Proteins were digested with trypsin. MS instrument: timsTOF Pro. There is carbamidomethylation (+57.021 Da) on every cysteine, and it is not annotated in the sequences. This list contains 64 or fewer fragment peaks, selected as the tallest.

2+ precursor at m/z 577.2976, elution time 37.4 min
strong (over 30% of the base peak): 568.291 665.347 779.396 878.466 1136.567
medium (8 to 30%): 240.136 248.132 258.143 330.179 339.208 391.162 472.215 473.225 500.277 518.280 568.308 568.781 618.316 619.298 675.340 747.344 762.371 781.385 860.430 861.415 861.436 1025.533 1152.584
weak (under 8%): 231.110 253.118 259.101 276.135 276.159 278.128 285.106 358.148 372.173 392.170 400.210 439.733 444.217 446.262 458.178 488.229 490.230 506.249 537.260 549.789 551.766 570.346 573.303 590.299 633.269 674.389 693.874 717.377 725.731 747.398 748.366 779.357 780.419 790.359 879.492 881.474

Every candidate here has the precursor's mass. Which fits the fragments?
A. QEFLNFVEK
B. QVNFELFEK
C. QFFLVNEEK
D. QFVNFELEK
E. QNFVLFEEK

Answer: D, QFVNFELEK. Matched b and y ions by option: 3 for A, 3 for B, 6 for C, 8 for D and 3 for E.

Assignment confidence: high, 99%
What each peak is:
- 258.143: y2-H2O
- 276.135: b2
- 276.159: y2
- 391.162: int. NFE
- 439.733: y7^2
- 472.215: b4-NH3
- 490.230: int. VNFE
- 500.277: y4-H2O
- 518.280: y4
- 568.291: p-H2O^2
- 568.781: p-NH3^2
- 618.316: b5-H2O
- 619.298: b5-NH3
- 665.347: y5
- 747.344: b6-H2O
- 762.371: y6-NH3
- 779.396: y6
- 860.430: b7-H2O
- 861.415: b7-NH3
- 861.436: y7-NH3
- 878.466: y7
- 1025.533: y8